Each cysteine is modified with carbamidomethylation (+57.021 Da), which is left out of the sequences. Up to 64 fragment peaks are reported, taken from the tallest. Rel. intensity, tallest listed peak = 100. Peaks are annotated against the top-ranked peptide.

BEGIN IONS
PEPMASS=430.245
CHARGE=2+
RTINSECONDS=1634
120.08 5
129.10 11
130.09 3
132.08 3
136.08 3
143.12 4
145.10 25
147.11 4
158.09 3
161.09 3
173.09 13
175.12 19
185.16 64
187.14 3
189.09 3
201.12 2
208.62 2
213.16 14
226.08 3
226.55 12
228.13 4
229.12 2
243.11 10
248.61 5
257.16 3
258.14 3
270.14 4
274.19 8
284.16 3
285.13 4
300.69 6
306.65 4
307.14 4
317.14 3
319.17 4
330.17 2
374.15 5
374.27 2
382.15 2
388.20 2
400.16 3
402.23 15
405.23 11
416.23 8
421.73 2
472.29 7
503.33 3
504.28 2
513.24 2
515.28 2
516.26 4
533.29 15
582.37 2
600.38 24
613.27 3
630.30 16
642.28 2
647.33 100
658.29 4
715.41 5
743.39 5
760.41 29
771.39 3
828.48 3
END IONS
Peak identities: 175.12 = y1 +R | 274.19 = y2 +V | 405.23 = y3 +M | 533.29 = y4 +Q | 647.33 = y5 +N | 760.41 = y6 +L | 213.16 = b2 +VL | 158.09 = y1-NH3 | 257.16 = y2-NH3 | 388.20 = y3-NH3 | 515.28 = y4-H2O | 516.26 = y4-NH3 | 630.30 = y5-NH3 | 743.39 = y6-NH3 | 185.16 = a2 | 421.73 = prec-NH3(2+) | 228.13 = int. LN | 243.11 = int. NQ | 374.15 = int. NQM
Matches:
1. VLNQMVR	99%
Bond coverage: 6 of 6 | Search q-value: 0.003 | Source protein: Glycoside hydrolase (Ferpe_1204, H9UCP9) | Order taken from the database: none

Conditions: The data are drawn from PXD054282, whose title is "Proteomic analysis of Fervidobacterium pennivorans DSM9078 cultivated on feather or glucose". The sample originates from Fervidobacterium pennivorans DSM 9078. Proteins were extracted by bead-beating, briefly run into SDS-PAGE as a single band, alkylated and digested with trypsin. Peptides were analysed on an Orbitrap Exploris 480 in data-dependent mode and quantified by spectral counting. Protein cleavage by trypsin. The mass spectrometer used for acquisition was Orbitrap Exploris 480.